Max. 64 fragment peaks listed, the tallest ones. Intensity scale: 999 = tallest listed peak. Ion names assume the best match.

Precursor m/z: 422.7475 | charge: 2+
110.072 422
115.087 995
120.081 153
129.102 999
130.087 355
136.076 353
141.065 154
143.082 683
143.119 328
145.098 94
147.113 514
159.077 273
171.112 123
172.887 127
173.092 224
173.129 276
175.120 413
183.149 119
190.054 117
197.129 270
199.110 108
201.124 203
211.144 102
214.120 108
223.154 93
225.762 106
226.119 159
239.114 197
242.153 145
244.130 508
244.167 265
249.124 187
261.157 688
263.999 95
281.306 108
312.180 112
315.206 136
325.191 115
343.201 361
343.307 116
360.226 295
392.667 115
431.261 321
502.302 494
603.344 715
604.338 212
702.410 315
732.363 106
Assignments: 147.113: y1+ +K; 261.157: y2+ +N; 360.226: y3+ +V; 431.261: y4+ +A; 502.302: y5+ +A; 603.344: y6+ +T; 702.410: y7+ +V; 143.082: b2+ +AA; 242.153: b3+ +V; 343.201: b4+ +T; 129.102: y1-H2O+; 130.087: y1-NH3+; 244.130: y2-NH3+; 325.191: b4-H2O+; 115.087: a2+; 315.206: a4+; 143.119: int. AV-CO; 145.098: int. TA-CO; 171.112: int. AV; 173.092: int. TA; 173.129: int. VT-CO; 201.124: int. VT; 214.120: int. VN
Plausible peptides:
1. AAVTAAVNK | confident
Modified residues: none; Formula: C36H65N11O12; Calculated mass: 843.4814 Da; Share of listed intensity explained: 67%; Backbone bonds with an ion: 7 of 8; Neutral mass: 843.480 Da; Order not fixed by the main ion series: none

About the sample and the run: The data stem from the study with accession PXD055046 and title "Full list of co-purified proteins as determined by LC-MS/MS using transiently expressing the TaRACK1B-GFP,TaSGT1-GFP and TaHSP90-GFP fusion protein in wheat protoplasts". The sample originates from Triticum aestivum. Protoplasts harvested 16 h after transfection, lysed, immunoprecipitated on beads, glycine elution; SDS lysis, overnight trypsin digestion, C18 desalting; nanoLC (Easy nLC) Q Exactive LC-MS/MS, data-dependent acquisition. The sample: material: protoplasts; genotype: transient expression of TaSGT1-GFP; treatment: bait TaSGT1-GFP; time: 16 h after transfection; extract: immunoprecipitation eluate. The digesting enzyme was trypsin. Precursor fragmentation: HCD.